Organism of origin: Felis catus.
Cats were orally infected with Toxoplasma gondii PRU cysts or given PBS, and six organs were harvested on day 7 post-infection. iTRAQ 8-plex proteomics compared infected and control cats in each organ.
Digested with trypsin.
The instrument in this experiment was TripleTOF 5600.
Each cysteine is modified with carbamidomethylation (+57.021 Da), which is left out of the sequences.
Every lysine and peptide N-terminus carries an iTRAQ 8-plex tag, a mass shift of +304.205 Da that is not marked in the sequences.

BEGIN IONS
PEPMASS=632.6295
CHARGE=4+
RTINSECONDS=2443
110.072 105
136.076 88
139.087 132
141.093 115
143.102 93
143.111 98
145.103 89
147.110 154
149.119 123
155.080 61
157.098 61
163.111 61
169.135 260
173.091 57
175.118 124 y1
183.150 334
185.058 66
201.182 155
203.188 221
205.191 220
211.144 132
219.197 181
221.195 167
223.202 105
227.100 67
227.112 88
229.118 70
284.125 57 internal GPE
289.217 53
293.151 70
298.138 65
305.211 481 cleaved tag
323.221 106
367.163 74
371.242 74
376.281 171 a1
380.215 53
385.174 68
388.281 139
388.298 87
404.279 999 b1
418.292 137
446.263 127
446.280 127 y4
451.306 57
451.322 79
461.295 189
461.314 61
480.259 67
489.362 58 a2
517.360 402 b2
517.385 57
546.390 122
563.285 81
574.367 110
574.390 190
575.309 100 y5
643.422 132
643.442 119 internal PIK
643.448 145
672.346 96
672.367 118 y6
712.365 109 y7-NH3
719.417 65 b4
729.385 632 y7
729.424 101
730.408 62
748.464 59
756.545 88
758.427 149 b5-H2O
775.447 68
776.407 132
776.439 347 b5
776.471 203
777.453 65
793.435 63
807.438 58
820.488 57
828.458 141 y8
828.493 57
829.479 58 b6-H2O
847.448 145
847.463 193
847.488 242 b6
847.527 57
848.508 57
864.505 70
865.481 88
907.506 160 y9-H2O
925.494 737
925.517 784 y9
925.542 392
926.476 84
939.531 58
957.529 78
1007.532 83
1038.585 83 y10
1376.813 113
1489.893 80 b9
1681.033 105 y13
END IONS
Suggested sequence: VLDSGAPIKIPVGPETLGR (confidence 99%)
Calculated mass: 2526.4995 Da
Cleavages seen: 13 of 18
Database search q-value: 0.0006
Order not shown by the fragments: D3-S4, P7-K9, T16-G18